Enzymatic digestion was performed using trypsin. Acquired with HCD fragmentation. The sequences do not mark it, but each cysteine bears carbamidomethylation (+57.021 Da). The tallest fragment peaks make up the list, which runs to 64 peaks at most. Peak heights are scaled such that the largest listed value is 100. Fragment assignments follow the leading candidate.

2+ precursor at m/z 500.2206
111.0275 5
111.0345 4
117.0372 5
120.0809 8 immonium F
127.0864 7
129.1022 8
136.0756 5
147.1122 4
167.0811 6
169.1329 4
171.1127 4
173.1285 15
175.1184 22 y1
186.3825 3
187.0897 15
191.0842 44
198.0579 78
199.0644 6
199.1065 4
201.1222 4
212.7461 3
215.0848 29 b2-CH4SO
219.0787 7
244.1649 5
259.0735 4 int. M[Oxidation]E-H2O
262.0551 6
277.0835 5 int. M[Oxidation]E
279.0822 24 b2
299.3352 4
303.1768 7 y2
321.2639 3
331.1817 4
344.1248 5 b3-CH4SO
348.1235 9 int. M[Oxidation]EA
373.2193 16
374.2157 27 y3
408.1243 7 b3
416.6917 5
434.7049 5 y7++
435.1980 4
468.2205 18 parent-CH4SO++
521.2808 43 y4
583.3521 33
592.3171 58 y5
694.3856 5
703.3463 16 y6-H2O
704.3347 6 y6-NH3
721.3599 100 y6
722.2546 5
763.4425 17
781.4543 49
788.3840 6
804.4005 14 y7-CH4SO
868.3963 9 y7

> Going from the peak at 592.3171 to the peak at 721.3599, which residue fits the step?
The observed gap, 129.0428, agrees with the residue mass of glutamate (E), 129.0426.

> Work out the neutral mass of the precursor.
The calculation (m/z − 1.00728) × 2 returns 998.427 Da.

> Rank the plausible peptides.
MM[Oxidation]EAFAQR (very high)

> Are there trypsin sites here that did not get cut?
Missed sites: 0.

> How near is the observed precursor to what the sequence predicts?
Theoretical m/z = 500.2230, thus error = -4.7 ppm.

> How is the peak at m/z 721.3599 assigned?
That peak, m/z 721.3599, is y6: the last 6 residues (EAFAQR), charge 1+.

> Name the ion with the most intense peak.
That's y6 at m/z 721.3599, in other words the last 6 residues (EAFAQR), charge 1+.